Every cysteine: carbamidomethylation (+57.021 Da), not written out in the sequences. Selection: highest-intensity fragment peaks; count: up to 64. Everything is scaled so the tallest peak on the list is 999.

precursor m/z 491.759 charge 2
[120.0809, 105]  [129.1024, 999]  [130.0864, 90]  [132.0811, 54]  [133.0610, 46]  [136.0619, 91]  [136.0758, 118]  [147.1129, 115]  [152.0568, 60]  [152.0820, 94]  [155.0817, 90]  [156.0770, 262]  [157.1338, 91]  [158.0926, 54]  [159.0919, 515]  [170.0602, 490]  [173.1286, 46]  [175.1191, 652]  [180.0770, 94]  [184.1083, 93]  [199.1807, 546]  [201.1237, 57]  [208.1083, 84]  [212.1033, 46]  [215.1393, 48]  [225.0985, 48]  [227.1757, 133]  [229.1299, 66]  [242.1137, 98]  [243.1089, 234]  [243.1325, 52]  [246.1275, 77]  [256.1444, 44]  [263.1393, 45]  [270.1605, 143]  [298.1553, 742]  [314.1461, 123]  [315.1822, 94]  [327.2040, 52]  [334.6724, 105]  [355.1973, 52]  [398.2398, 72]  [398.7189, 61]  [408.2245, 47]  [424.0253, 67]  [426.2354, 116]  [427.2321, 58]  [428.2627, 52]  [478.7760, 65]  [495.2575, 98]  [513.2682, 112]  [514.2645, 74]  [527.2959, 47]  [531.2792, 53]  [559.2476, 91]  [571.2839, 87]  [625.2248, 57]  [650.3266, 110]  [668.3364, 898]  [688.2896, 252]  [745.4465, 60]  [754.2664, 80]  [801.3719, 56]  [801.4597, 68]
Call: WKPGSLASH [secure, 99%]
Elemental formula: C45H67N13O12 | Backbone bonds with an ion: 8 of 8 | Organism: Homo sapiens | Cleavage: one end was not made by the enzyme
Assigned peaks: y1 = 156.0770 | imm(W) = 159.0919 | y2-H2O = 225.0985 | int(PGS) = 242.1137 | y2 = 243.1089 | b2-NH3 = 298.1553 | y3 = 314.1461 | b2 = 315.1822 | y7++ = 334.6724 | int(PGSL) = 355.1973 | y8++ = 398.7189 | int(PGSLA) = 426.2354 | y4 = 427.2321 | int(PGSLAS) = 513.2682 | y5 = 514.2645 | y6 = 571.2839 | y7-H2O = 650.3266 | y7 = 668.3364

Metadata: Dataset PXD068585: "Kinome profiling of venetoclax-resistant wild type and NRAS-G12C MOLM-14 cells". The sample analysed here came from Homo sapiens. Sample details: strain: MOLM-14; material: cells; genotype: NRAS G12C; extract: multiplexed kinase inhibitor bead enrichment. Enzyme used for proteolysis: trypsin. Spectra from Q Exactive HF, fragmentation method HCD.